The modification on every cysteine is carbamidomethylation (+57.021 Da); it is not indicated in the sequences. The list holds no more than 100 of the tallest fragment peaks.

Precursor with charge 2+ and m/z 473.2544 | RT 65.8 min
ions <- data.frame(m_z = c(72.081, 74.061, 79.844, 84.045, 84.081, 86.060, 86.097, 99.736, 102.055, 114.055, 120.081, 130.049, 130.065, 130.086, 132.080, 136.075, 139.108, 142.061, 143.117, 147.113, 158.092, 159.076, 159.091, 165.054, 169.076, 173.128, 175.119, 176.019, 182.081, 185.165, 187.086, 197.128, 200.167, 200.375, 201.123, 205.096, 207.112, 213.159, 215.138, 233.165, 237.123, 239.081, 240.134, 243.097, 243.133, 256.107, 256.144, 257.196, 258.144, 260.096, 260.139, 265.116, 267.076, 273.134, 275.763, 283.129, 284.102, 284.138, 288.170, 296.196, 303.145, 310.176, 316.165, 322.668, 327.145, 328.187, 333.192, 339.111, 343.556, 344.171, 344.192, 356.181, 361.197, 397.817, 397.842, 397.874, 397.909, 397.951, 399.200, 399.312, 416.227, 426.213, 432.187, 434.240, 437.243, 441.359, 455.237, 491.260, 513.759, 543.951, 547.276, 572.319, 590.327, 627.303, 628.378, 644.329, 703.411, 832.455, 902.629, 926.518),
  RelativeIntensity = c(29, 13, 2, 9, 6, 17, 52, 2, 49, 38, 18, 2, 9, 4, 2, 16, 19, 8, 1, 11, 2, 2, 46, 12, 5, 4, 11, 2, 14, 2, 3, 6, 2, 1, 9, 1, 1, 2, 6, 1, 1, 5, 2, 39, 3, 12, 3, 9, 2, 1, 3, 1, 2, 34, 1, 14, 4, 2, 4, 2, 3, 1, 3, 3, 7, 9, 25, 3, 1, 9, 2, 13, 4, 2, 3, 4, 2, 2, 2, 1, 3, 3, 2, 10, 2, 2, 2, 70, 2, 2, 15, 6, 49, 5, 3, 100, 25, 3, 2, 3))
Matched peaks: 147.11 is y1 +K, 333.19 is y2 +W, 434.24 is y3 +T, 491.26 is y4 +G, 590.33 is y5 +V, 703.41 is y6 +L, 832.46 is y7 +E, 114.06 is b1 +(+42.01)-A, 243.10 is b2 +E, 356.18 is b3 +L, 130.09 is y1-NH3, 316.17 is y2-NH3, 416.23 is y3-H2O, 572.32 is y5-H2O, 437.24 is b4-H2O, 86.06 is a1, 328.19 is a3, 159.08 is internal-GT, 185.17 is internal-LV-CO, 213.16 is internal-LV, 215.14 is internal-EL-CO, 240.13 is internal-VGT-H2O, 243.13 is internal-EL, 258.14 is internal-VGT, 72.08 is imm. V, 74.06 is imm. T, 84.05 is imm. E-H2O, 84.08 is imm. K-NH3, 86.10 is imm. L/I, 102.06 is imm. E, 159.09 is imm. W
Sequence: (+42.01)-AELVGTWK
Reliability: 0.99
Also possible: none
Mods: acetylation on the N-terminus | Calculated mass: 944.4967 Da | Share of listed intensity explained: 55% | Precursor neutral mass: 944.494 Da

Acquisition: The material is from Schistosoma mansoni. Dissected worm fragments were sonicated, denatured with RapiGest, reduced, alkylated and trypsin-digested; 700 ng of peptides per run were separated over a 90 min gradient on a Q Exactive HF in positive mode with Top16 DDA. Recorded for this sample: material: esophageal fragment of adult worm; time: adult, 45 days after mouse infection. For digestion, trypsin was used. What were the spectra measured on? Q Exactive HF.